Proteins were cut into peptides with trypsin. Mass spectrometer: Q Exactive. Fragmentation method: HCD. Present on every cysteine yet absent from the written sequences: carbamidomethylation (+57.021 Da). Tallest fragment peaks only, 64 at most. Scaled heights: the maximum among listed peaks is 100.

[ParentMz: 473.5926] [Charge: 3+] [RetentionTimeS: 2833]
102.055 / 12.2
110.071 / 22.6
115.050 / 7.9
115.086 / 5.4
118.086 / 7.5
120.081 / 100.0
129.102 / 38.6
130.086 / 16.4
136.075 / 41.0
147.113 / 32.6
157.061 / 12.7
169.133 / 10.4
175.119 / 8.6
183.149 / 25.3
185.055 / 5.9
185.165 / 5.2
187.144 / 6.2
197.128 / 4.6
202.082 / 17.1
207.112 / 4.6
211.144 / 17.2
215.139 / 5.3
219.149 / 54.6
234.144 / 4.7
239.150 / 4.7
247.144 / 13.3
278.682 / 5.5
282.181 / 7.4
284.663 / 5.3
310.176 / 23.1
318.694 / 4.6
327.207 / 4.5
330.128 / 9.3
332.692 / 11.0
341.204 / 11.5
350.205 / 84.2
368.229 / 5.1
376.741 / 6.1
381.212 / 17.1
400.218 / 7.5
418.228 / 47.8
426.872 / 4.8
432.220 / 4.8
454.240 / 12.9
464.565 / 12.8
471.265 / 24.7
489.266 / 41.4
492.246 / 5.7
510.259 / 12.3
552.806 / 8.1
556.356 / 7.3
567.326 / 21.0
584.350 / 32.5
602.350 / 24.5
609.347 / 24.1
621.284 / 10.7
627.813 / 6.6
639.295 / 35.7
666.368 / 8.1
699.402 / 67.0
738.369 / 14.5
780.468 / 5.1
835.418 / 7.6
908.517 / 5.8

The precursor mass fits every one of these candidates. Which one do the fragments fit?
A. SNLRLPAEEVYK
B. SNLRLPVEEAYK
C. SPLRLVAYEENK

Answer: B
Count of matched b and y ions: 11 for A, 15 for B and 2 for C.

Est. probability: 99%
Identified fragments: 147.113: y1+, 310.176: y2+, 381.212: y3+, 510.259: y4+, 639.295: y5+, 738.369: y6+, 835.418: y7+, 552.806: y9++, 609.347: y10++, 666.368: y11++, 202.082: b2+, 471.265: b4+, 584.350: b5+, 341.204: b6++, 780.468: b7+, 129.102: y1-H2O+, 130.086: y1-NH3+, 492.246: y4-H2O+, 621.284: y5-H2O+, 185.055: b2-NH3+, 454.240: b4-NH3+, 567.326: b5-NH3+, 332.692: b6-NH3++, 556.356: a5+, 330.128: internal EEA, 102.055: Imm-E, 136.075: Imm-Y